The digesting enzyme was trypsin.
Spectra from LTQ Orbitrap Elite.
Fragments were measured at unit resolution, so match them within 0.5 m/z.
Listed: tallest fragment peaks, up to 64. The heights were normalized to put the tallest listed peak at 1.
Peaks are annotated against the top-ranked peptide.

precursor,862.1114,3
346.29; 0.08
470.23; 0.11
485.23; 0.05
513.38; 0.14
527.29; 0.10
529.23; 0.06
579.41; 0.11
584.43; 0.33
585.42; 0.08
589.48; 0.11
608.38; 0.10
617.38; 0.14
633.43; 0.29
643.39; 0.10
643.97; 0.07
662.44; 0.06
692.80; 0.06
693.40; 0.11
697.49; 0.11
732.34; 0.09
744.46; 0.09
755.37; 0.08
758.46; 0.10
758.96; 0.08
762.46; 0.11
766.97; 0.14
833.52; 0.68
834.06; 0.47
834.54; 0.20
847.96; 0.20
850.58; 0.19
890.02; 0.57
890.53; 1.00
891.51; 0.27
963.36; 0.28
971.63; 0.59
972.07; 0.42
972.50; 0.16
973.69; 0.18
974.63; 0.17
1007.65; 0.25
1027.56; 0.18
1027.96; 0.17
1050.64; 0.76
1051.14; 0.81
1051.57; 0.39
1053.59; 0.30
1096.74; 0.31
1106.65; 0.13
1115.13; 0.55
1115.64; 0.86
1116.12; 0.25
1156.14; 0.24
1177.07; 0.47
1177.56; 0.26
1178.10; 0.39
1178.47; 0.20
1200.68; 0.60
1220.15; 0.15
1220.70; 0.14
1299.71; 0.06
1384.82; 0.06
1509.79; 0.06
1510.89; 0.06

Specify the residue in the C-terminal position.
That is lysine (K).

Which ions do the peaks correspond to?
633.43	y7
762.46	y8
833.52	y9
890.53	y10
1053.59	y11
527.29	y11²⁺
1200.68	y12
1299.71	y13
1509.79	y15
755.37	y15²⁺
890.02	y17²⁺
971.63	y18²⁺
1050.64	y20²⁺
1115.13	y21²⁺
485.23	b5
643.39	b7
1384.82	b13
692.80	b13²⁺
847.96	b15²⁺
744.46	y8-H2O
891.51	y10 M+1
1510.89	y15 M+1

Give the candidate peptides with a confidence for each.
ANGLESAYIRPLVFYGAEGMGLGAK
Confidence: firm